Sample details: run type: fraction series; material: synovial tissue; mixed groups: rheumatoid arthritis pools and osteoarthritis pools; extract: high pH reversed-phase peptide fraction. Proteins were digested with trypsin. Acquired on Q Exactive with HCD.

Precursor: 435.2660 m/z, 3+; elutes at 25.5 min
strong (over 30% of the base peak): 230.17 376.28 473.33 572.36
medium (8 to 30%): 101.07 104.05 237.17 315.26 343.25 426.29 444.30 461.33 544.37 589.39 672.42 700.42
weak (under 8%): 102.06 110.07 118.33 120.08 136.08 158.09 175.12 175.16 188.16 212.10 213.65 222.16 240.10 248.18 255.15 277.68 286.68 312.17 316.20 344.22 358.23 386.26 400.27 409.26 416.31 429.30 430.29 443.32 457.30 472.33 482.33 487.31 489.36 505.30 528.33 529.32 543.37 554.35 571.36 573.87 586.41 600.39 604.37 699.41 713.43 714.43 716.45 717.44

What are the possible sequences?
(+229.16)-ITQQMPK(+229.16)
Probability: 99%

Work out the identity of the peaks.
* 376.28 = y1
* 473.33 = y2
* 237.17 = y2^2+
* 604.37 = y3
* 343.25 = b1
* 444.30 = b2
* 572.36 = b3
* 700.42 = b4
* 426.29 = b2-H2O
* 554.35 = b3-H2O
* 315.26 = a1
* 416.31 = a2
* 544.37 = a3
* 672.42 = a4
* 101.07 = Imm-Q
* 104.05 = Imm-M
* 230.17 = intact tag

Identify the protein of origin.
Vigilin (HDLBP, Q00341), residues 390 to 396.